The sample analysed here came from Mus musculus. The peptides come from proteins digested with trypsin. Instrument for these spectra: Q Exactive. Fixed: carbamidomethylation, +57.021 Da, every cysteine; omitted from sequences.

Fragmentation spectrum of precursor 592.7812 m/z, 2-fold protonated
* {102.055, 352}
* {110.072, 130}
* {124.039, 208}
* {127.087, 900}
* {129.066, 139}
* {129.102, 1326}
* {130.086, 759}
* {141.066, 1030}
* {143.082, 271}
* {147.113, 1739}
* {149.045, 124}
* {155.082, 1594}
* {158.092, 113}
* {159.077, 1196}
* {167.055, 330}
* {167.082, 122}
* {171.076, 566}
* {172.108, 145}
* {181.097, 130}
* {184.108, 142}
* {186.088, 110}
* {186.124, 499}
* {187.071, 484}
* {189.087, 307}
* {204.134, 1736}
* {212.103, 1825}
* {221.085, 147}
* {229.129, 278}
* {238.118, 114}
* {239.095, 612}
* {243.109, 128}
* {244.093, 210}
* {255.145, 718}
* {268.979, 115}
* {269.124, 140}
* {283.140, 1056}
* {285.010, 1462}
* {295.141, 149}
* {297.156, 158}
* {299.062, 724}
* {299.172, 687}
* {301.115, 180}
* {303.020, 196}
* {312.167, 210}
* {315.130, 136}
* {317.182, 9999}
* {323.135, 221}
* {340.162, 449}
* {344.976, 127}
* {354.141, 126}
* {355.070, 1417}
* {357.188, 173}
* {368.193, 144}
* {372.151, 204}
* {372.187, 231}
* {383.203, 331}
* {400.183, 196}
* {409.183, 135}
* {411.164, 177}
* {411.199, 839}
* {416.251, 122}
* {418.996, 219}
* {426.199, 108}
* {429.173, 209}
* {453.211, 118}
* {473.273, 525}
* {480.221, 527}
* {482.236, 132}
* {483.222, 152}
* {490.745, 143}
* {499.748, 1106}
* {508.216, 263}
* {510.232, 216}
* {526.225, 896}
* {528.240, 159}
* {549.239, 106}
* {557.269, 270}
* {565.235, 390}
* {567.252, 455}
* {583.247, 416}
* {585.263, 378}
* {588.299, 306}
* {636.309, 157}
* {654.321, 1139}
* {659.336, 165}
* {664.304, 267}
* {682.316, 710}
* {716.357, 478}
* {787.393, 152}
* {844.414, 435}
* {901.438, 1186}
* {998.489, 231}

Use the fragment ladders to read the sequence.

Neutral precursor mass: 1183.548 Da, from m/z 592.7812 at charge 2+.

y ladder, read from the C-terminal end, beginning with water plus a proton (19.018):
y1 147.113: +128.095 = K
y2 204.134: +57.021 = G
y3 317.182: +113.048 = P(+15.99)
y4 416.251: +99.069 = V
y5 473.273: +57.022 = G
y6 588.299: +115.026 = D
y7 659.336: +71.037 = A
y8 716.357: +57.021 = G
y9 787.393: +71.036 = A
y10 844.414: +57.021 = G
y11 901.438: +57.024 = G
y12 998.489: +97.051 = P
Last y ion to whole peptide (MH+): 186.07 = maybe W, or A + D, or E + G; order not shown

b ions read from the N-terminal end; the starting point is a proton (1.007):
b 187.071: +186.064 = maybe W, or A + D, or E + G; order not shown
b 526.225: +339.154 = a gap of unknown composition

Putting the steps together: {186.064}PGGAGADGVP(ox)GK. This is not a full sequence.

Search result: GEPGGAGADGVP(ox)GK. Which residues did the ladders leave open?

The gap of 186.064 is GE, calculated 186.064.
The peptide's calculated mass is 1183.547 Da.

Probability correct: 90%
Assigned peaks: 147.11 -> y1; 204.13 -> y2; 317.18 -> y3; 416.25 -> y4; 473.27 -> y5; 588.30 -> y6; 659.34 -> y7; 716.36 -> y8; 787.39 -> y9; 844.41 -> y10; 901.44 -> y11; 998.49 -> y12; 499.75 -> y12++; 187.07 -> b2; 526.23 -> b7; 129.10 -> y1-H2O; 130.09 -> y1-NH3; 186.12 -> y2-H2O; 299.17 -> y3-H2O; 490.75 -> y12-H2O++; 323.14 -> b4-H2O; 508.22 -> b7-H2O; 159.08 -> a2; 127.09 -> internal-PG-CO; 129.07 -> internal-GA; 143.08 -> internal-P(ox)G-CO; 155.08 -> internal-PG; 171.08 -> internal-P(ox)G; 186.09 -> internal-GGA; 212.10 -> internal-PGG; 243.11 -> internal-GGAG; 244.09 -> internal-GAD; 283.14 -> internal-PGGA; 301.12 -> internal-GADG; 315.13 -> internal-AGAD; 340.16 -> internal-PGGAG; 411.20 -> internal-PGGAGA; 102.06 -> immonium E